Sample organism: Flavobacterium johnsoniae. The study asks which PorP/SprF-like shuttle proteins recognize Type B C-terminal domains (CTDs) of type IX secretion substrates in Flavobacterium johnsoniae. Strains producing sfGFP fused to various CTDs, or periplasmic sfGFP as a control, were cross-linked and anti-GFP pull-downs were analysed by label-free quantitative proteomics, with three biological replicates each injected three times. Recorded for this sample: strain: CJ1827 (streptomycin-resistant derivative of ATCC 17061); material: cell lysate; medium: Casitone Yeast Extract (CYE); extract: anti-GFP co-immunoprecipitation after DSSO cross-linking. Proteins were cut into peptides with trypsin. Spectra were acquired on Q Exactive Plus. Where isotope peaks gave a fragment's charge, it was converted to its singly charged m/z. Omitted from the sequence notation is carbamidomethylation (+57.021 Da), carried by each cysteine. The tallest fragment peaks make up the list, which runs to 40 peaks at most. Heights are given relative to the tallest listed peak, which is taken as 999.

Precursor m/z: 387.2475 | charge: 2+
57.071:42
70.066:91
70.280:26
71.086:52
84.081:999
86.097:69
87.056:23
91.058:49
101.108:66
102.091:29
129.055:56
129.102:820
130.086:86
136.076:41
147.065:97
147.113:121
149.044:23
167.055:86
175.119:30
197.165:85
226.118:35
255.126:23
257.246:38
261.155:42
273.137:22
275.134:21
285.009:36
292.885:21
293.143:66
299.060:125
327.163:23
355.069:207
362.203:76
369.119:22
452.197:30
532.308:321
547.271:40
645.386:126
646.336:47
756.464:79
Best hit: KIAVTNK [high, 85%]
Mods: none
Theoretical neutral mass: 772.4807 Da
Share of listed intensity explained: 64%
Backbone bonds with an ion: 5 of 6
Precursor neutral mass: 772.480 Da
Stretches of unproven order: A3-V4
Ions assigned:
147.113  y1
261.155  y2
362.203  y3
532.308  y5
645.386  y6
129.102  y1-18
130.086  y1-17
101.108  a1
84.081  Imm-K-17
86.097  Imm-L/I
87.056  Imm-N